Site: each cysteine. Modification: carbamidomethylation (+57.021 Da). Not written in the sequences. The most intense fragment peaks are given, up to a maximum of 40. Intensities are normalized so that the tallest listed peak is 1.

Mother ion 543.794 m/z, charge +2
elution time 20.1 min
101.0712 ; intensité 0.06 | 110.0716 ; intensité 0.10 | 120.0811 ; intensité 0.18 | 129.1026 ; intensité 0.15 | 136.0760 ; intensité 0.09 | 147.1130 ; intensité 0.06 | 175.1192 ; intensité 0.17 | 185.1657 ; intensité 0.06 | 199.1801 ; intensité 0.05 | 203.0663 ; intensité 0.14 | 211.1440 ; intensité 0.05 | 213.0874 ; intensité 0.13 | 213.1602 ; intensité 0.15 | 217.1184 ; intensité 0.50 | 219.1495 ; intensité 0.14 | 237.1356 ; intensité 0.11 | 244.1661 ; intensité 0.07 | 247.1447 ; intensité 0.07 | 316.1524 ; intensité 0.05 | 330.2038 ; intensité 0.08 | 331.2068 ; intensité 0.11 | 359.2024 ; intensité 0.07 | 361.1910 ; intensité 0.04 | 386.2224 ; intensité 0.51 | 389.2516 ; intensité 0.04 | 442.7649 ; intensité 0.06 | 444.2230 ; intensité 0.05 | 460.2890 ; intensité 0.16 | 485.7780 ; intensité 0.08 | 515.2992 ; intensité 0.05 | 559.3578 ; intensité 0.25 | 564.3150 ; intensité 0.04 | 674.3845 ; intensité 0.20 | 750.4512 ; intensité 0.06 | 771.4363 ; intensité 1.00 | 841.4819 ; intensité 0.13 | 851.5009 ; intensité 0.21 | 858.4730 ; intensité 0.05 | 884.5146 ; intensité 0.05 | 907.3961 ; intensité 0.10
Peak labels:
m/z 771.4363: y7
m/z 386.2224: y7^2+
m/z 559.3578: y5
m/z 674.3845: y6
m/z 175.1192: y1
m/z 460.2890: y4
m/z 203.0663: b2
m/z 213.0874: int. PD
m/z 442.7649: y8^2+
m/z 316.1524: b3
m/z 211.1440: int. LP
m/z 884.5146: y8
m/z 389.2516: y3
Peptide call: SDLPDVATLR
Estimated confidence: confident, 99%
Other possibilities: none
PTMs: none
Bonds covered: 7 of 9
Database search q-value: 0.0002
Protein: Penicillin-binding protein 1A (mrcA, Q9KNU5)
Location: 31-40
Organism: Vibrio cholerae
Precursor neutral mass: 1085.573 Da
Order not shown by the fragments: S1-D2, T8-L9

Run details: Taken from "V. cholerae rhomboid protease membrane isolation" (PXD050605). The sample was prepared from Vibrio cholerae O1 biovar El Tor str. N16961. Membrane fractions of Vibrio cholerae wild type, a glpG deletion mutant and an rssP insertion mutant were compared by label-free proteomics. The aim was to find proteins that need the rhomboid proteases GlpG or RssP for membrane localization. Experimental condition: strain: N16961; material: membrane fraction; fraction: gel band 10. Enzyme: trypsin. Source instrument: Orbitrap Fusion Lumos.